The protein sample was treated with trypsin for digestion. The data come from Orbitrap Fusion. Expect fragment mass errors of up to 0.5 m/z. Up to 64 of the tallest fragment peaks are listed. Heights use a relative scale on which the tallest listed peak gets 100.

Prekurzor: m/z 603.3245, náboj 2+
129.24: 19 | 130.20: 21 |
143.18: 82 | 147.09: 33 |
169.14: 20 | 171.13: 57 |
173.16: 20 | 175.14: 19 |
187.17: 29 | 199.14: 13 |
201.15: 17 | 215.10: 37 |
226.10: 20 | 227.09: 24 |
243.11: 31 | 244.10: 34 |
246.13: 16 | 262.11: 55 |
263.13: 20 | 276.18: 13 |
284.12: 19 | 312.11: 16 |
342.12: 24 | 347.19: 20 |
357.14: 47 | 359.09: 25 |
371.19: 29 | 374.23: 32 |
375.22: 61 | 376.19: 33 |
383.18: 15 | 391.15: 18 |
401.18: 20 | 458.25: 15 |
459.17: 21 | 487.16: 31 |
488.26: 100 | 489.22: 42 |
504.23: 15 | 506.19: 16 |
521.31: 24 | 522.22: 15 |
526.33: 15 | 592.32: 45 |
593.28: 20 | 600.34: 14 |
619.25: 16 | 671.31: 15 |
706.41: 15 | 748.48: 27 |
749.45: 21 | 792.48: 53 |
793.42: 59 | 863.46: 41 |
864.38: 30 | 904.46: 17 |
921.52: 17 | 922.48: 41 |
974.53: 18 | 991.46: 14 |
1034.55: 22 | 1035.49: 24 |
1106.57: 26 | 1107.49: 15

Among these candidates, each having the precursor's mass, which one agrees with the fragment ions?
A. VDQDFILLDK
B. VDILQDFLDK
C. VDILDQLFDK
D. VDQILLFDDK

Final answer: A, VDQDFILLDK. b and y ions matched to peaks: 10 for A, 8 for B, 7 for C and 7 for D.

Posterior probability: 99%
Ions assigned: 147.09: y1; 187.17: a2; 215.10: b2; 244.10: y2-H2O; 262.11: y2; 375.22: y3; 458.25: b4; 488.26: y4; 489.22: y4 iso1; 748.48: y6; 863.46: y7; 974.53: y8-NH3; 991.46: y8; 1106.57: y9; 1107.49: y9 iso1